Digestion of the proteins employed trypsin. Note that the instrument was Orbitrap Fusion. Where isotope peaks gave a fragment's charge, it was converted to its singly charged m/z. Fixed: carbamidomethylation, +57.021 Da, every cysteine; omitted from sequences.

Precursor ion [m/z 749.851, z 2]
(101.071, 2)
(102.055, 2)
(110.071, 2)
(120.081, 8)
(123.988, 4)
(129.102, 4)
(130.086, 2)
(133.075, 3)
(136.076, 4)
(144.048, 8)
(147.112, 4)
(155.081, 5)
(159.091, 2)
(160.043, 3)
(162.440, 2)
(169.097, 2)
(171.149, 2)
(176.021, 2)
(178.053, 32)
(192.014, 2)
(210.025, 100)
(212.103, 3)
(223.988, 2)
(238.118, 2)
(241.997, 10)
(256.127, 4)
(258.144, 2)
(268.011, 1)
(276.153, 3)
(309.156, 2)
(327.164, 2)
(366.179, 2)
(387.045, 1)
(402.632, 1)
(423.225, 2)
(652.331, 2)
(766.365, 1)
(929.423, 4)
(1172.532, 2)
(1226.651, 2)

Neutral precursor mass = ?
It comes to 1497.687 Da, via (m/z − 1.00728) × 2.

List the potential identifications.
1. PGTAGWYNSAAFEK | 99%

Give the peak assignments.
102.055: immonium E, 120.081: immonium F, 129.102: y1-H2O, 130.086: y1-NH3, 136.076: immonium Y, 147.112: y1, 155.081: b2, 159.091: immonium W, 238.118: b3-H2O, 256.127: b3, 258.144: y2-H2O, 276.153: y2, 309.156: b4-H2O, 327.164: b4, 366.179: b5-H2O, 423.225: y3, 652.331: y6, 766.365: y7, 929.423: y8, 1172.532: y10

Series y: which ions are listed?
y1, y2, y3, y6, y7, y8 and y10.